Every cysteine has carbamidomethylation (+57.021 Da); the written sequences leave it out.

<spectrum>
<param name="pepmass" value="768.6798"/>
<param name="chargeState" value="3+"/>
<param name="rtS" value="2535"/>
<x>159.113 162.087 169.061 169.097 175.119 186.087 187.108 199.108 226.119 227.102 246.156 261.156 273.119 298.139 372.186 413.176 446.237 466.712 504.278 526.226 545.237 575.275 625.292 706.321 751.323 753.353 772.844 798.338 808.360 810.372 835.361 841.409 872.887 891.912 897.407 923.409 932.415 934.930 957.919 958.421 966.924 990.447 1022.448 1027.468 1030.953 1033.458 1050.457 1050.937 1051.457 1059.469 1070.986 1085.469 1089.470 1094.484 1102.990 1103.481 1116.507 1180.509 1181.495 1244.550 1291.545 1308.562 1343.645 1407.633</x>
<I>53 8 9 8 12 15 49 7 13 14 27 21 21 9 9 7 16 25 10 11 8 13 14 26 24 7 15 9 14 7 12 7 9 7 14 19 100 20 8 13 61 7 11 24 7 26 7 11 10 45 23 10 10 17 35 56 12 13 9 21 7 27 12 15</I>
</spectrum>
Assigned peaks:
mz,ion
175.119,y1 +R
246.156,y2 +A
446.237,y4 +AE
575.275,y5 +E
706.321,y6 +M
835.361,y7 +E
932.415,y8 +P
466.712,y8++
1033.458,y9 +T
1180.509,y10 +M[Oxidation]
1308.562,y11 +Q
1407.633,y12 +V
772.844,y13++ +H
808.360,y14++ +A
872.887,y15++ +E
923.409,y16++ +T
966.924,y17++ +S
1030.953,y18++ +Q
1059.469,y19++ +G
1102.990,y20++ +S
187.108,b2 +VS
372.186,b4 +GQ
897.407,b9
1116.507,y10-CH4SO
1291.545,y11-NH3
934.930,y17-CH4SO++
957.919,y17-H2O++
958.421,y17-NH3++
1022.448,y18-NH3++
1027.468,y19-CH4SO++
1050.457,y19-H2O++
1070.986,y20-CH4SO++
1094.484,y20-NH3++
169.097,b2-H2O
226.119,b3-H2O
159.113,a2
186.087,internal GQ
199.108,internal TP
227.102,internal PE
273.119,internal SGQ
Proposed peptide: VSGQSTEAHVQM[Oxidation]TPEMEAEAR (0.99)
Taxon: Ramazzottius varieornatus
Neutral mass: 2303.018 Da
Stretches of unproven order: A18-E19

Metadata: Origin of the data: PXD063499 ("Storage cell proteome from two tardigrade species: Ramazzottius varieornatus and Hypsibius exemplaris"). Organisms in this study: Ramazzottius varieornatus and Hypsibius exemplaris. Sample conditions: material: storage cells; treatment: starved 48 h. The proteins were cleaved with trypsin. Data were collected with HCD fragmentation on Orbitrap Exploris 480.